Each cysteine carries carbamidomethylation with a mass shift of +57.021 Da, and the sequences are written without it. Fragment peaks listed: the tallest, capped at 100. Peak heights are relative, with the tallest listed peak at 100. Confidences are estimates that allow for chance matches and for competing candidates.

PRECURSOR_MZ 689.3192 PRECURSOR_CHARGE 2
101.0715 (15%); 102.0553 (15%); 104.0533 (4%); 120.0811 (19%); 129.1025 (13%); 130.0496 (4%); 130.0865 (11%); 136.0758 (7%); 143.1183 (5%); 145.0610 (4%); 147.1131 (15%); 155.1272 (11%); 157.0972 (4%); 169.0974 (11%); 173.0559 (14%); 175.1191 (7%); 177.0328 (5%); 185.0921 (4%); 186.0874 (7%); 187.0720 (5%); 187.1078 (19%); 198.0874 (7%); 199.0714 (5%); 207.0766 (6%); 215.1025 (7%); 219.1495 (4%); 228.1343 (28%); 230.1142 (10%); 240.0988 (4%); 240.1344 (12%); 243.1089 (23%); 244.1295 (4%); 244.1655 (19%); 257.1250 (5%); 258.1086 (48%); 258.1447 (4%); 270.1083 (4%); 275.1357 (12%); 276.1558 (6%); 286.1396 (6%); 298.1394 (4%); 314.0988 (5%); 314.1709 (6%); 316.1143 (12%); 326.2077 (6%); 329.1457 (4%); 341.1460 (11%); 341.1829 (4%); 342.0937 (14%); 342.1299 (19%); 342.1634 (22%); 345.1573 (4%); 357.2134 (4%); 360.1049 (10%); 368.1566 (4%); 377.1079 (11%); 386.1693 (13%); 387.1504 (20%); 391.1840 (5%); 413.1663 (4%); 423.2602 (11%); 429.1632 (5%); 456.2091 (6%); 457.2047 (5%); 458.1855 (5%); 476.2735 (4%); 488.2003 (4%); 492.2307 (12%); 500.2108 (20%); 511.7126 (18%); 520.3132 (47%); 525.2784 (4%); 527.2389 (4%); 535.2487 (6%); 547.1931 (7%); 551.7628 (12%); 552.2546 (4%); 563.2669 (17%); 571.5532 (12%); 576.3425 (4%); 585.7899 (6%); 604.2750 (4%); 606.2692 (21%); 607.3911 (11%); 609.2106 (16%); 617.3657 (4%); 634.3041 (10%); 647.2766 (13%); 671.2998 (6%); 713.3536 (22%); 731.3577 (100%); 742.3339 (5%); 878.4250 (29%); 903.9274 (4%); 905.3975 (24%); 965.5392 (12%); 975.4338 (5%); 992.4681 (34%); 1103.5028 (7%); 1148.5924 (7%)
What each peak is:
y1 +K 147.1131
y2 +E 276.1558
y3 +D 391.1840
y4 +T 492.2307
y5 +A 563.2669
y6 +A 634.3041
y7 +P 731.3577
y8 +F 878.4250
y9 +N 992.4681
b2 +[+43.0058]-DV 258.1086
b3 +Q 386.1693
b4 +N 500.2108
b5 +F 647.2766
y1-H2O 129.1025
y1-NH3 130.0865
y2-H2O 258.1447
y7-H2O 713.3536
y9-NH3 975.4338
y10-NH3 1103.5028
y10-H2O 2+ 551.7628
y10-NH3 2+ 552.2546
b2-H2O 240.0988
b3-H2O 368.1566
a2 230.1142
int(PAA) 240.1344
int(AAT) 244.1295
int(PAAT) 341.1829
int(PAATD) 456.2091
immonium Q 101.0715
immonium E 102.0553
immonium F 120.0811
Call: [+43.0058]-DVQNFPAATDEK (confidence 0.99)
Modifications: carbamylation on the N-terminus
Calculated monoisotopic mass: 1376.6208 Da
Precursor mass error: +2.2 ppm
Matched intensity: 43%
Source protein: Protein diaphanous homolog 1 (DIAPH1, O60610)
Protein positions: 1072-1083
Species: Homo sapiens

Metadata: The material is from Homo sapiens. Conditions of this sample: material: cells; strain: 143B.TK- and its rho0 derivative (mixed); method: SILAC labelling, Q Exactive; silac mix: rho0 cells versus parental 143B.TK- cells. The digest was prepared with trypsin. Fragmentation method: HCD.